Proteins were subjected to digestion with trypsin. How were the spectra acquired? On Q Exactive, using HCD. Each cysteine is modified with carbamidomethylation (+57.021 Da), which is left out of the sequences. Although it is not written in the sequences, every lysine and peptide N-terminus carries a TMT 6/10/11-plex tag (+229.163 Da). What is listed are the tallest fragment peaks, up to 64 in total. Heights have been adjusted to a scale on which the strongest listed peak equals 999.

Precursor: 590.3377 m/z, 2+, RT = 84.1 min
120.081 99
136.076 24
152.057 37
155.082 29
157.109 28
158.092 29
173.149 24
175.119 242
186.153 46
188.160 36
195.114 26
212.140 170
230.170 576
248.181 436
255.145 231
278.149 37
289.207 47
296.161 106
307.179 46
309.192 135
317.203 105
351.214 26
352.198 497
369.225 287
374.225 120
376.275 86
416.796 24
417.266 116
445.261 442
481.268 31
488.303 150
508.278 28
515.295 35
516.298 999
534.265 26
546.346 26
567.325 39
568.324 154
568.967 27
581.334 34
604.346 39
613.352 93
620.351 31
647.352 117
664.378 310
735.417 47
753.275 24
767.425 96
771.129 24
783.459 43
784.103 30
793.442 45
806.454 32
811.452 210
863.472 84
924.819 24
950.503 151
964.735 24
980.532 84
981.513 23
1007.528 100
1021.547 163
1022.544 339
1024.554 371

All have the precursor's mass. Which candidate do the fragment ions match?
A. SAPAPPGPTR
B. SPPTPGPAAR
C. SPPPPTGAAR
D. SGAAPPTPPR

Best fit: D
Compare the matched b and y ions: 3 for A, 4 for B, 4 for C and 13 for D.

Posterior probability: 0.99
Marked peaks:
157.109: y1-18
158.092: y1-17
175.119: y1
195.114: internal PP
230.170: intact tag
255.145: y2-17
278.149: internal PPT-18
289.207: a1
296.161: internal PPT
317.203: b1
351.214: y3-18
352.198: y3-17
369.225: y3
374.225: b2
417.266: a3
445.261: b3
488.303: a4
516.298: b4
567.325: y5
581.334: prec-18(2+)
613.352: b5
647.352: y6-17
664.378: y6
735.417: y7
783.459: a7
793.442: b7-18
806.454: y8
811.452: b7
863.472: y9